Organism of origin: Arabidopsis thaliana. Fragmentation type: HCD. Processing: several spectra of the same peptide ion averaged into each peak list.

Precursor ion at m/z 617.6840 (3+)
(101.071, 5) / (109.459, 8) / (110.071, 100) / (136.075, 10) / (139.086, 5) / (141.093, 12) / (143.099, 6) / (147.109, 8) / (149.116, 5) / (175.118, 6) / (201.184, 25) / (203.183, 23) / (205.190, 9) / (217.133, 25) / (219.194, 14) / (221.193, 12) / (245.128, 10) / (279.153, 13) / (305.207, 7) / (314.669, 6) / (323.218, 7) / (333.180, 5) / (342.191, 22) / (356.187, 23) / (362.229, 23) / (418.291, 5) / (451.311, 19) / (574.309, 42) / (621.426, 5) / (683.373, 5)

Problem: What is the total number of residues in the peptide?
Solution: Length: 11 residues.

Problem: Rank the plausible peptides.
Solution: [+304.2054]-GPDHFPFQGLK[+304.2054], 99%

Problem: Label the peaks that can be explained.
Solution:
mz,ion
110.071,imm(H)
574.309,b3
217.133,FP-CO internal
362.229,b1
356.187,b4++
451.311,y1
245.128,FP internal
305.207,intact tag
101.071,imm(Q)
621.426,y3

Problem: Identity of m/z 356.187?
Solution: The signal at m/z 356.187 corresponds to b4++, namely the first 4 residues (GPDH), charge 2+.

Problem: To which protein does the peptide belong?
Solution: NADP-dependent glyceraldehyde-3-phosphate dehydrogenase (ALDH11A3, Q1WIQ6), residues 452 to 462.

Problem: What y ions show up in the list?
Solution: y1 and y3.